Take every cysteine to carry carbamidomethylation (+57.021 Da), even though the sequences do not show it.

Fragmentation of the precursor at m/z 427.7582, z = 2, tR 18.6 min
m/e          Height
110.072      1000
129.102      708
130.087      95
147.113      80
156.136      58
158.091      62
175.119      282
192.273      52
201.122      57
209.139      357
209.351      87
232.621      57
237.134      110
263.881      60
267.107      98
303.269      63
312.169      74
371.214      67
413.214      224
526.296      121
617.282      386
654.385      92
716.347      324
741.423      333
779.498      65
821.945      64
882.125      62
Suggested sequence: ISKIHEK, probability 99%
Mods: none
Elemental formula: C38H67N11O11
Theoretical neutral mass: 853.5022 Da
Precursor mass error: -0.4 ppm
Bond coverage: 5 of 6
Source protein: Biglycan (BGN, P21810)
Measured neutral mass: 853.502 Da
Stretches of unproven order: H5-E6
Peaks accounted for:
110.072 immonium H
129.102 y(1)-H2O
130.087 y(1)-NH3
147.113 y(1)
201.122 b(2)
267.107 int. HE
371.214 y(6)++
413.214 y(3)
526.296 y(4)
654.385 y(5)
741.423 y(6)

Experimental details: Species sampled: Homo sapiens. The sample: run type: fraction series; material: kidney cortex biopsy, pooled; fraction: gel slice 06. Digest: trypsin. The instrument in this experiment was Q Exactive HF.